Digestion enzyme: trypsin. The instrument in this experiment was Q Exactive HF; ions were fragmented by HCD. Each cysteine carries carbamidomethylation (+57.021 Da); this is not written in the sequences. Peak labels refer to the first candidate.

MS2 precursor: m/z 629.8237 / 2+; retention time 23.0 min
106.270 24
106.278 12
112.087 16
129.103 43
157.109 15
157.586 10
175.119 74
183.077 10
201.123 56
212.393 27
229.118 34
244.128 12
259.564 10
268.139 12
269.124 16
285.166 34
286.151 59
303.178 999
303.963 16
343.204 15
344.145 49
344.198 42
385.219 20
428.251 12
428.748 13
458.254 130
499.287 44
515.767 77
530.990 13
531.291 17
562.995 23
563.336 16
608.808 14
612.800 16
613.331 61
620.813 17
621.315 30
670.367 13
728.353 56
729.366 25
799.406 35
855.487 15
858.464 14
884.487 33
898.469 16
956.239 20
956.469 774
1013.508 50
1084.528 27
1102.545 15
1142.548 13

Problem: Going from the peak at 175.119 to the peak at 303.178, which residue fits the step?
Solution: Taking the difference yields 128.059, in agreement with glutamine (Q), residue mass 128.059.

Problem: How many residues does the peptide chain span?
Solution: 10 residues in total.

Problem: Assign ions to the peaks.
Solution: y1 +R = 175.119, y2 +Q = 303.178, y4 +LD = 531.291, y5^2 +R = 344.198, y7^2 +VE = 458.254, y8^2 +D = 515.767, b2 +VE = 229.118, b3 +D = 344.145, b6 +VER = 728.353, b8 +LD = 956.469, b9 +Q = 1084.528, y1-H2O = 157.109, y2-H2O = 285.166, y2-NH3 = 286.151, y5-NH3 = 670.367, y6-NH3 = 799.406, y7-NH3 = 898.469, y8-NH3 = 1013.508, y9-NH3 = 1142.548, a2 = 201.123, p-H2O^2 = 620.813, p-NH3^2 = 621.315, int VER = 385.219, imm R-NH3 = 112.087

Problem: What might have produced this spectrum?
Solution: VEDVERLDQR [99%]